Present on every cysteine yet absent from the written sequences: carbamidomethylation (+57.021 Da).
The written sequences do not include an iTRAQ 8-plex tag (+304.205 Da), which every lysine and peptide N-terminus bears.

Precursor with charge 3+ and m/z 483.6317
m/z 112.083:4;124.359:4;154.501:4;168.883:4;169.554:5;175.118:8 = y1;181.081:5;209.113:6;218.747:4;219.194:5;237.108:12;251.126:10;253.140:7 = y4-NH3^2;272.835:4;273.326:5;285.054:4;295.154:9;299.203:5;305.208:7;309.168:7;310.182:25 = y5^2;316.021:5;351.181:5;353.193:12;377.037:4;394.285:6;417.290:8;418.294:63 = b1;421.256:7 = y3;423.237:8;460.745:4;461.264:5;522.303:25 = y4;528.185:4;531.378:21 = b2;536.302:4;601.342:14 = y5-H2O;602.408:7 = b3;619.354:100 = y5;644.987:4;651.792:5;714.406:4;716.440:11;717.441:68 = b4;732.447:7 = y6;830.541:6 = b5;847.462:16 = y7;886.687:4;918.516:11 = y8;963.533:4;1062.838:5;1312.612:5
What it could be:
1. LIADLPTVFR, secure, 99%
PTMs: only the fixed ones; Formula: C61[13C]7H113N16[15N]O17; Bond coverage: 8 of 9; Protein's organism: Phaeodactylum tricornutum; Order not shown by the fragments: V8-F9

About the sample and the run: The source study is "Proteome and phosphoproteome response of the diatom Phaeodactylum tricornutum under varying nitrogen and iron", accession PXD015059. The sample comes from Phaeodactylum tricornutum. Sample conditions: material: cells. Proteins were proteolysed with trypsin. Note that the instrument was LTQ Orbitrap Velos.